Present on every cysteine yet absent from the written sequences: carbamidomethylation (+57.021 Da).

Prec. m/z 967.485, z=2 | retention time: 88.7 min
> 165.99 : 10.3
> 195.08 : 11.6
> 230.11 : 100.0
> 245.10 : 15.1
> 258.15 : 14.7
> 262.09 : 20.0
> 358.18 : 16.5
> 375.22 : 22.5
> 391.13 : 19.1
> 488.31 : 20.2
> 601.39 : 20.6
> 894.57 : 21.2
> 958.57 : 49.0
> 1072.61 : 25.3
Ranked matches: {"TQTCELENPM(ox)ILLVEK": "90%"}
Chemical formula: C82H140N20O29S2
Calculated monoisotopic mass: 1932.9537 Da
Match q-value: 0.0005
Neutral mass: 1932.955 Da
Residues the ladder does not order: T1-Q2, T3-E7, P9-I11, V14-K16
Peak assignments: b2 = 230.11; y8 = 958.57; y9 = 1072.61; y3 = 375.22; y8-CH4SO = 894.57; y5 = 601.39; y4 = 488.31; int TC = 262.09; int TCE = 391.13; int PM(ox)I = 358.18; int PM(ox) = 245.10; y2-H2O = 258.15

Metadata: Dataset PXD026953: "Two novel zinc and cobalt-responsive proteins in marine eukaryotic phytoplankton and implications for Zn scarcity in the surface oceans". Log-phase biomass pooled from duplicate cultures; SDS/HEPES lysis, DTT/iodoacetamide, magnetic bead (SP3-like) cleanup, overnight trypsin digestion; reverse-phase LC-MS/MS on a Q Exactive, technical triplicate injections, spectral counting. The sample: organism: Thalassiosira pseudonana; strain: CCMP1335; material: whole cells; treatment: cobalt added (no zinc); time: log phase; medium: EDTA-buffered trace metal seawater medium. Digestion protease: trypsin. The peptides were measured on Q Exactive.